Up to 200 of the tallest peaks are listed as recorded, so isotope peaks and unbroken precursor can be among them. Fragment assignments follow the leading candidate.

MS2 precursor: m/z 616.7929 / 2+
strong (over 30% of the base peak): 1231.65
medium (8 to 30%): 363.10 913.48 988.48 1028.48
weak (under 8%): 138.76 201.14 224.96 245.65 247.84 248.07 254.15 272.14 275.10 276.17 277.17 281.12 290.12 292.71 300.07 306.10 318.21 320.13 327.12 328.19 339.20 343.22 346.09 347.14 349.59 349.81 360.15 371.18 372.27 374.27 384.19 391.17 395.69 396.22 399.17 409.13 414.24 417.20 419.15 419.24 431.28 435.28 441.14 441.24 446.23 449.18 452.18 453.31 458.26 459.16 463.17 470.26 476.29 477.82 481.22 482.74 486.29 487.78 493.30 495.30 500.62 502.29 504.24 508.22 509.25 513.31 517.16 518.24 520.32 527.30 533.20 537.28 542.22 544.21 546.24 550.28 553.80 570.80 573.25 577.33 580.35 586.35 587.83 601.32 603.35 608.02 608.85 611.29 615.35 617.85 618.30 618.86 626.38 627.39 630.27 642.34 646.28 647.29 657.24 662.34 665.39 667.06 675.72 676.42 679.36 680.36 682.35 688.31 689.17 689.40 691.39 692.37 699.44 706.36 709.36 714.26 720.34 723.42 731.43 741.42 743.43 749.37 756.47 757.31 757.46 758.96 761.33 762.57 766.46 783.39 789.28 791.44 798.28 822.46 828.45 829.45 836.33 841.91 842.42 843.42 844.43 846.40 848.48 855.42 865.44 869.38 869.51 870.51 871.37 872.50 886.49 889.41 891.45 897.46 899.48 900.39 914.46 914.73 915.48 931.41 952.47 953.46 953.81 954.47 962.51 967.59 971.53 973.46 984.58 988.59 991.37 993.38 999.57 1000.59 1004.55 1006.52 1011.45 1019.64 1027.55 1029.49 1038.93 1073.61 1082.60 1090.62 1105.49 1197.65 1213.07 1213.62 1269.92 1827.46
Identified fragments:
372.27,y3 +KPK
679.36,y5 +C[+57.0215]F
842.42,y6 +Y
913.48,y7 +A
1028.48,y8 +D
320.13,b2 +[+57.0215]-FD
391.17,b3 +A
714.26,b5 +YC[+57.0215]
662.34,y5-NH3
1011.45,y8-NH3
680.36,y5 iso1
843.42,y6 iso1
1029.49,y8 iso1
Suggested sequence: [+57.0215]-FDAYC[+57.0215]FKPK 40% / something else 60%
Observed mass: 1231.571 Da

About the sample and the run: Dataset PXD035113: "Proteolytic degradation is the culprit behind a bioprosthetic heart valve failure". The sample originates from Homo sapiens. The protease used was trypsin. Which instrument? maXis.